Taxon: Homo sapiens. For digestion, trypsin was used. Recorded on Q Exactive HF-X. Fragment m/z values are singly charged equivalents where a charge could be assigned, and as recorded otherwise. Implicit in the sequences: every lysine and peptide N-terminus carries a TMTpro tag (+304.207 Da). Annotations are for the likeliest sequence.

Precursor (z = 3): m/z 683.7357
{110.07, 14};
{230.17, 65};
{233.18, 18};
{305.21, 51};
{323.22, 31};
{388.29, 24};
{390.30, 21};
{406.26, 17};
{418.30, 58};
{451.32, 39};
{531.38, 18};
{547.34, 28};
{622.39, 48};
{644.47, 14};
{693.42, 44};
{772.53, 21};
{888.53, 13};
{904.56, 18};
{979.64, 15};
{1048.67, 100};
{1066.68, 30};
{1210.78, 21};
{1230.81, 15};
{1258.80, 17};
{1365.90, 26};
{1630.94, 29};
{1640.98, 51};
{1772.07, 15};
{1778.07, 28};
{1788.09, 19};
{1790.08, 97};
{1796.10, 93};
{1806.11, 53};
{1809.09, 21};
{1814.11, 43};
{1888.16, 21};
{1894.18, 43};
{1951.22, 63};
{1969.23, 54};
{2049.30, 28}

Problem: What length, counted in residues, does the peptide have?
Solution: It has 10 residues.

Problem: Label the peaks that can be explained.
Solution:
  1048.67 b4-H3PO4
  418.30 b1
  305.21 intact tag
  622.39 y3
  693.42 y4
  451.32 y1
  547.34 b2
  390.30 a1
  1258.80 b6-H3PO4
  979.64 b3

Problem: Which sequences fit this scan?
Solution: LEKS(ph)PLAGNK 0.99